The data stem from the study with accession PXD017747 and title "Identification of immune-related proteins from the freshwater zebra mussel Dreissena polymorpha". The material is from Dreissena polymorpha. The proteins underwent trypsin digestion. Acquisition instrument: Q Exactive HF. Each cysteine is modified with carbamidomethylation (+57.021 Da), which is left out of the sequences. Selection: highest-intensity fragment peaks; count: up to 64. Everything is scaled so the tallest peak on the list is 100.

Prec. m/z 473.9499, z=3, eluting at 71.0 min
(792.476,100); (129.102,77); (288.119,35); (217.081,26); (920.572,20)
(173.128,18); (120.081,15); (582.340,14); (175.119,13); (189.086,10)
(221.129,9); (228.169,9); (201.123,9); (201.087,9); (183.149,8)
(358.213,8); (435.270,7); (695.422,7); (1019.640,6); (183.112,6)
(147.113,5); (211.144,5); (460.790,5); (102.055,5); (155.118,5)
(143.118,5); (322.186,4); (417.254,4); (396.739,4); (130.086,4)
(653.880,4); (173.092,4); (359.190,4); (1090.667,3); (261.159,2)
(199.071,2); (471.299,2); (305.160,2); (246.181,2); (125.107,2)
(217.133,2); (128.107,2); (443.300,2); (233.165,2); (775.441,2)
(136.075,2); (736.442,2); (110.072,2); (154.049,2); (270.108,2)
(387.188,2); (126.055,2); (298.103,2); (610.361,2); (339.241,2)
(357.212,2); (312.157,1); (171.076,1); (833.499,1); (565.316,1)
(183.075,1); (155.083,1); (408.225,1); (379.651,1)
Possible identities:
- LSEAVKPIFLFR (confidence 0.99)
Mods: none | Theoretical neutral mass: 1418.8286 Da | Error: -0.5 ppm | Explained intensity: 73% | Bond coverage: 11 of 11 | Measured neutral mass: 1418.828 Da
Fragment annotation:
imm(E)	102.055
imm(F)	120.081
int(EA-28)	173.092
a(2)	173.128
y(1)	175.119
int(EA-18)	183.075
b(2)-18	183.112
int(PI-28)	183.149
int(SE-28)	189.086
int(SE-18)	199.071
int(EA)	201.087
b(2)	201.123
int(PI)	211.144
int(SE)	217.081
int(VK)	228.169
int(IF-28)	233.165
int(IF)	261.159
int(SEA-18)	270.108
int(SEA)	288.119
y(2)-17	305.160
b(3)-18	312.157
y(2)	322.186
int(KPI)	339.241
int(PIF)	358.213
int(SEAV)	387.188
y(6)^2	396.739
int(FLF)	408.225
y(3)	435.270
y(7)^2	460.790
int(PIFL)	471.299
y(4)-17	565.316
y(4)	582.340
y(10)^2	610.361
y(11)^2	653.880
y(5)	695.422
y(6)-17	775.441
y(6)	792.476
y(7)	920.572
y(8)	1019.640
y(9)	1090.667